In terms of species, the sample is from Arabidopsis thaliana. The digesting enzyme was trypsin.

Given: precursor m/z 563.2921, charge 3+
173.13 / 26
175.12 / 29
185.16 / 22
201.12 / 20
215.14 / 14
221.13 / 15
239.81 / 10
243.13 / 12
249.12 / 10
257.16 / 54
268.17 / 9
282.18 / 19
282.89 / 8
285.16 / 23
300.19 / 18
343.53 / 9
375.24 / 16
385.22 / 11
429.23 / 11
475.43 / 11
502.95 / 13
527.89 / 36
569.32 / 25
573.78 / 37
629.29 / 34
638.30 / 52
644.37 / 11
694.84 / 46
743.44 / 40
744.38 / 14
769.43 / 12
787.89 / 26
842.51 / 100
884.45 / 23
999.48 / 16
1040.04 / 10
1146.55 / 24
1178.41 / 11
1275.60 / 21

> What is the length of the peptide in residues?
14 amino acid residues.

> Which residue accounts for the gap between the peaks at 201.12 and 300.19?
The interval measures 99.07 and matches valine (V), residue mass 99.07.

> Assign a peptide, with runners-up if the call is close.
ISVLEFDDSIH[Carbamidomethyl]SLR
Assignment confidence: very likely, 90%

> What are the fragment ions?
638.30 y10++, 694.84 y11++, 573.78 y9++, 629.29 y10-H2O++, 175.12 y1, 787.89 y13++, 173.13 a2, 569.32 y4, 1146.55 y9, 285.16 y4++, 884.45 y7, 1275.60 y10, 201.12 b2, 282.18 b3-H2O, 300.19 b3, 375.24 y3, 999.48 y8, 744.38 y12++, 215.14 int LE-CO, 769.43 y6, 243.13 int LE, 429.23 int SVLE, 385.22 y6++

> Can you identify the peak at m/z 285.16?
The m/z 285.16 peak is y4++, meaning the last 4 residues (HSLR), charge 2+.

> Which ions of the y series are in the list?
y1, y3, y4, y6, y7, y8, y9, y10, y11, y12 and y13.